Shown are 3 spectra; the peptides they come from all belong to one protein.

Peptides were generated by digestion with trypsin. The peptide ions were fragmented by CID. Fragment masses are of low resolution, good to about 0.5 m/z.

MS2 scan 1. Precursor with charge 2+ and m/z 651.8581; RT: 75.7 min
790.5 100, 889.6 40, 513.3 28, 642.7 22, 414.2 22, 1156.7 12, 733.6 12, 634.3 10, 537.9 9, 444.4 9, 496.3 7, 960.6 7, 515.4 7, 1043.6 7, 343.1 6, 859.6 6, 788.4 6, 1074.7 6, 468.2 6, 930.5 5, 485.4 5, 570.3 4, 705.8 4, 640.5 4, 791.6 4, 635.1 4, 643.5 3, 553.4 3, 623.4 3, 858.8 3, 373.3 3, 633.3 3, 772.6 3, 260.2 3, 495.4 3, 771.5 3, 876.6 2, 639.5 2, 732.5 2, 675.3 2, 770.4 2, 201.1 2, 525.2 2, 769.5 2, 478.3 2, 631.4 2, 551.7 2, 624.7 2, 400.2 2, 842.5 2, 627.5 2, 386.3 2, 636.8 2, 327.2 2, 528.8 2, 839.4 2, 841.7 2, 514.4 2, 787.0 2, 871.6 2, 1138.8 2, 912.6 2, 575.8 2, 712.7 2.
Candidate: DLNAVGSMAALLK
Confidence: almost certain, 99%
Fragment matches: 260.2: y(2) | 373.3: y(3) | 444.4: y(4) | 515.4: y(5) | 733.6: y(7) | 790.5: y(8) | 889.6: y(9) | 960.6: y(10) | 1074.7: y(11) | 537.9: y(11)(2+) | 343.1: b(3) | 414.2: b(4) | 513.3: b(5) | 570.3: b(6) | 788.4: b(8) | 859.6: b(9) | 930.5: b(10) | 1043.6: b(11) | 1156.7: b(12) | 772.6: y(8)-H2O | 495.4: b(5)-H2O | 496.3: b(5)-NH3 | 553.4: b(6)-NH3 | 770.4: b(8)-H2O | 771.5: b(8)-NH3 | 201.1: a(2) | 485.4: a(5) | 642.7: precursor-H2O(2+) | 514.4: b(5) M+1 | 791.6: y(8) M+1

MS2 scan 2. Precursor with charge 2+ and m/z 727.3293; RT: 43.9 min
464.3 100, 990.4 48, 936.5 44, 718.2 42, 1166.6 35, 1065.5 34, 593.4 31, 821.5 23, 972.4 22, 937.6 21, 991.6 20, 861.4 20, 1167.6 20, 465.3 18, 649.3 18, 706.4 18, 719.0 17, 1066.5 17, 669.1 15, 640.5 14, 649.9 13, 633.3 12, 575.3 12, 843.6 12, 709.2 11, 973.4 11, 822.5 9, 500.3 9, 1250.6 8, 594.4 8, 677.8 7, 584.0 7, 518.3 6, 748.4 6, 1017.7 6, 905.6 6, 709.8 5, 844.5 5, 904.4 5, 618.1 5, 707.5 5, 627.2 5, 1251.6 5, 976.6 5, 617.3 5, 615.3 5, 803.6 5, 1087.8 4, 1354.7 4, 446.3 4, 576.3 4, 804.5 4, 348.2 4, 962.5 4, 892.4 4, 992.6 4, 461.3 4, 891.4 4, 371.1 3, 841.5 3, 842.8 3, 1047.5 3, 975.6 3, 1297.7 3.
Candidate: VGMTEDDIEPYGK
Confidence: almost certain, 99%
Fragment matches: 464.3: y(4) | 593.4: y(5) | 706.4: y(6) | 821.5: y(7) | 936.5: y(8) | 1065.5: y(9) | 1166.6: y(10) | 584.0: y(10)(2+) | 1297.7: y(11) | 649.3: y(11)(2+) | 1354.7: y(12) | 677.8: y(12)(2+) | 518.3: b(5) | 633.3: b(6) | 748.4: b(7) | 861.4: b(8) | 990.4: b(9) | 1250.6: b(11) | 446.3: y(4)-H2O | 575.3: y(5)-H2O | 803.6: y(7)-H2O | 1047.5: y(9)-H2O | 640.5: y(11)-H2O(2+) | 371.1: b(4)-H2O | 500.3: b(5)-H2O | 615.3: b(6)-H2O | 972.4: b(9)-H2O | 962.5: a(9) | 718.2: precursor-H2O(2+) | 465.3: y(4) M+1 | 594.4: y(5) M+1 | 707.5: y(6) M+1 | 822.5: y(7) M+1 | 937.6: y(8) M+1 | 973.4: b(9)-H2O M+1 | 991.6: b(9) M+1 | 1066.5: y(9) M+1 | 1167.6: y(10) M+1 | 1251.6: b(11) M+1

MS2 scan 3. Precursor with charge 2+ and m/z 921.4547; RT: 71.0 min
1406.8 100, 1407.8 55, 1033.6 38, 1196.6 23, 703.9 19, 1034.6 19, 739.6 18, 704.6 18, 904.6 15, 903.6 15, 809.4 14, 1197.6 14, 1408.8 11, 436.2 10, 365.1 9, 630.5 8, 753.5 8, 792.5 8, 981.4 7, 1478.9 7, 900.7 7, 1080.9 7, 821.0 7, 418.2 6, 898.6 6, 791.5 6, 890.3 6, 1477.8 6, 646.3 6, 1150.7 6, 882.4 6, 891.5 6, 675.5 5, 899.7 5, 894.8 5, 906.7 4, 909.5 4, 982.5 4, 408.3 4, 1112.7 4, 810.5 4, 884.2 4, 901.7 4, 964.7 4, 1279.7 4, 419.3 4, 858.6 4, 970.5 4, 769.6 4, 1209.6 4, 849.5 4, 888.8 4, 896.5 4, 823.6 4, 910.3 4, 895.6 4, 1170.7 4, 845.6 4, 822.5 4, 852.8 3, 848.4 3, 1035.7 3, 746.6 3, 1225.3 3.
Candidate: SNYAPIYPLEMSLTDK
Confidence: almost certain, 99%
Fragment matches: 1033.6: y(9) | 1196.6: y(10) | 1406.8: y(12) | 703.9: y(12)(2+) | 1477.8: y(13) | 739.6: y(13)(2+) | 821.0: y(14)(2+) | 365.1: b(3) | 436.2: b(4) | 646.3: b(6) | 809.4: b(7) | 1279.7: b(11) | 418.2: b(4)-H2O | 791.5: b(7)-H2O | 792.5: b(7)-NH3 | 408.3: a(4) | 810.5: b(7) M+1 | 1034.6: y(9) M+1 | 1197.6: y(10) M+1 | 1407.8: y(12) M+1

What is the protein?
Formate--tetrahydrofolate ligase (fhs, A0A1M5PPP1, Butyrivibrio fibrisolvens).

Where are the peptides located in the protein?
VGMTEDDIEPYGK (23-35), DLNAVGSMAALLK (237-249), SNYAPIYPLEMSLTDK (432-447).

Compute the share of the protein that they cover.
42 of 556 residues covered (8%).